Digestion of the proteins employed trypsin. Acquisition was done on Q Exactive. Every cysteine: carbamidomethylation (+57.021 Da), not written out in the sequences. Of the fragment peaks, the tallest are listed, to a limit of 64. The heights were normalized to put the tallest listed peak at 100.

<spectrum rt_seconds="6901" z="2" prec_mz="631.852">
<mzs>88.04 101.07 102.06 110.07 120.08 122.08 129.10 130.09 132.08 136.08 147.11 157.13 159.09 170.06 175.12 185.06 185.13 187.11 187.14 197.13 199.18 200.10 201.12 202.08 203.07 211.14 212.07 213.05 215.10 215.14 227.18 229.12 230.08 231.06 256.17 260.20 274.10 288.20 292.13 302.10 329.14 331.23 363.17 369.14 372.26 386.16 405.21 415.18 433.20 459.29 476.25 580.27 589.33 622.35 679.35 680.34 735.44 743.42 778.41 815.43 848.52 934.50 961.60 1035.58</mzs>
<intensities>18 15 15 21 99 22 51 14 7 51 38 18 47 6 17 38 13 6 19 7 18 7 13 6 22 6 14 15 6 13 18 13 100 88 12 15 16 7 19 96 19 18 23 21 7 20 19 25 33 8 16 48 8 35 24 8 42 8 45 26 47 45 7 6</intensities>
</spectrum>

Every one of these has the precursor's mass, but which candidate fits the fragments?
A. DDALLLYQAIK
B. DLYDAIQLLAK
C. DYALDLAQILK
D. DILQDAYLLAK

A: DDALLLYQAIK.

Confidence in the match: 99%
Ion assignments:
302.10 → b3
231.06 → b2
136.08 → immonium Y
129.10 → y1-H2O
848.52 → y7
735.44 → y6
147.11 → y1
622.35 → y5
415.18 → b4
363.17 → internal-YQA
203.07 → a2
405.21 → internal-LYQ
88.04 → a1
331.23 → y3
476.25 → internal-LYQA
274.10 → a3
101.07 → immonium Q
213.05 → b2-H2O
260.20 → y2
130.09 → y1-NH3
459.29 → y4
961.60 → y8
Looks chimeric with: DNVGVVVFGNDK (2+), giving b2 230.08, b3 329.14, b4 386.16, y4 433.20, y5 580.27, y7 778.41, y9 934.50